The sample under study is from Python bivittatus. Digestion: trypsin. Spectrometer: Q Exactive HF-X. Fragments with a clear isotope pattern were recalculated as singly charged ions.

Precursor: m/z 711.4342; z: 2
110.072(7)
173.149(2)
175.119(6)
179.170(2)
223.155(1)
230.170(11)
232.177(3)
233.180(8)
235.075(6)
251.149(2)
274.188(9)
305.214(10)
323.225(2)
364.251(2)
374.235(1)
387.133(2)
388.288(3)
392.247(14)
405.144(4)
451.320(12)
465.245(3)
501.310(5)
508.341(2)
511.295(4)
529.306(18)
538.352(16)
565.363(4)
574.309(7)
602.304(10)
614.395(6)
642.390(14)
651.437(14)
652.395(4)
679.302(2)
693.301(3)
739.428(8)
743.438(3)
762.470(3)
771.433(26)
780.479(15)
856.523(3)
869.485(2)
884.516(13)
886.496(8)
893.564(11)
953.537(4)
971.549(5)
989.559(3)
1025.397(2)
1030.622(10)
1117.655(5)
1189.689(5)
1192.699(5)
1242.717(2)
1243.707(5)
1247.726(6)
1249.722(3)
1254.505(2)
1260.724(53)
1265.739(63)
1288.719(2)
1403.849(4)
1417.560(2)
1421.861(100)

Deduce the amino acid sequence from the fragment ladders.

In neutral form, the 2+ precursor at m/z 711.4342 has a mass of 1420.854 Da.

y series (read from the C-terminus; start 19.018, water plus a proton):
y1 451.320: +432.302 = K(+304.21)
y2 538.352: +87.032 = S
y3 651.437: +113.085 = L/I
y4 780.479: +129.042 = E
y5 893.564: +113.085 = L/I
y6 1030.622: +137.058 = H
From the final y ion to the full peptide (MH+): 391.24 = S with the terminal +304.21

b ladder (N-terminus first), start = proton (1.007):
b1 392.247: +391.240 = S with the terminal +304.21
b2 529.306: +137.059 = H
b3 642.390: +113.084 = L/I
b4 771.433: +129.043 = E
b5 884.516: +113.083 = L/I
b6 971.549: +87.033 = S
The gap from the last b ion to the whole peptide (MH+, less water) is 432.30, which corresponds to K(+304.21)

The peptide (+304.21)-SHLELSK(+304.21) is the match, with a theoretical mass of 1420.854 Da. Note that the steps do not separate L from I.

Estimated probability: 99%
Peak labels: 451.320 [y1], 538.352 [y2], 651.437 [y3], 780.479 [y4], 893.564 [y5], 1030.622 [y6], 392.247 [b1], 529.306 [b2], 642.390 [b3], 771.433 [b4], 884.516 [b5], 971.549 [b6], 762.470 [y4-H2O], 511.295 [b2-H2O], 953.537 [b6-H2O], 364.251 [a1], 501.310 [a2], 614.395 [a3], 743.438 [a4], 856.523 [a5], 1421.861 [precursor], 110.072 [Imm-H], 305.214 [whole tag]